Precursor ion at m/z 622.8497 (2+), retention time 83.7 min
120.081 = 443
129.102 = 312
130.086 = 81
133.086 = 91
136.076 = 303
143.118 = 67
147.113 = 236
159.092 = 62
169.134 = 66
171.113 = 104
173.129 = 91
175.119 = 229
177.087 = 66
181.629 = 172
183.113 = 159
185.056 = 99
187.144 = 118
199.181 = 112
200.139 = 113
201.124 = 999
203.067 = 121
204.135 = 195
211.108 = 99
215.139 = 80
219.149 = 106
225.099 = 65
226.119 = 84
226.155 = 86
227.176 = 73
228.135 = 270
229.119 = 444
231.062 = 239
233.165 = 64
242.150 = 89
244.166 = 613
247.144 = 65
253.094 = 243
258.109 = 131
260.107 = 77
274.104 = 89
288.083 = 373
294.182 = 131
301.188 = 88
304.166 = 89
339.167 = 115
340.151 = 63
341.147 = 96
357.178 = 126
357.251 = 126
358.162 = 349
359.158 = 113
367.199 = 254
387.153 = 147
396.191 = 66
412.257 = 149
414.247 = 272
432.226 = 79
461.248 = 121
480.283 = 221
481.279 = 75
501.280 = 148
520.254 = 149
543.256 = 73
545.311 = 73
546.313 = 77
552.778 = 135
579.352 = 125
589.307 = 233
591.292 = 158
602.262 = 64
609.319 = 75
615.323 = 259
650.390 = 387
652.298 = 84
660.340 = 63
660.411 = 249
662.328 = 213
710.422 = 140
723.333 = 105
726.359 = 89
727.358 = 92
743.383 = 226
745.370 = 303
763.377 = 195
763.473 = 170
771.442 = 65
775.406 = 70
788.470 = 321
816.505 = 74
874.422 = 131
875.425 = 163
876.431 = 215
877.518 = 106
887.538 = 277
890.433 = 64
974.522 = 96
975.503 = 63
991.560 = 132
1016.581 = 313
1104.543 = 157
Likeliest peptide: DIEVQGFVIPK [99%]
PTMs: none
Calculated monoisotopic mass: 1243.6812 Da
Mass error: +2.9 ppm
Explained intensity: 34%
Order not fixed by the main ion series: D1-I2, G6-V8
Fragment assignments: 120.081 immonium F; 129.102 y1-18; 130.086 y1-17; 147.113 y1; 201.124 a2; 211.108 b2-18; 226.155 y2-18; 229.119 b2; 244.166 y2; 304.166 internal GFV; 339.167 internal EVQ-18; 340.151 b3-18; 357.178 internal EVQ; 357.251 y3; 358.162 b3; 432.226 internal VQGF; 660.411 y6; 771.442 y7-17; 788.470 y7; 887.538 y8; 1016.581 y9
Likely co-fragmented peptide: DHPAVAATLNNLAVLYGK (3+, m/z 623.01): 204.135 y2; 253.094 b2; 367.199 y3; 480.283 y4; 520.254 b5; 579.352 y5; 591.292 b6; 650.390 y6; 662.328 b7; 763.377 b8; 763.473 y7; 877.518 y8; 991.560 y9; 1104.543 b11

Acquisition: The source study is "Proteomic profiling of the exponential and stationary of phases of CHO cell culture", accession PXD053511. The specimen is from Cricetulus griseus. Conditions of this sample: strain: CHO-K1GS (non-antibody producing); material: cell pellet; medium: CD FortiCHO with 4 mM L-glutamine; treatment: cycloheximide before harvest; dose: 100 µg/ml for 5 min; time: 96 h (exponential phase). The peptides come from proteins digested with trypsin. Peptides were fragmented with HCD and the spectra were recorded on Orbitrap Eclipse.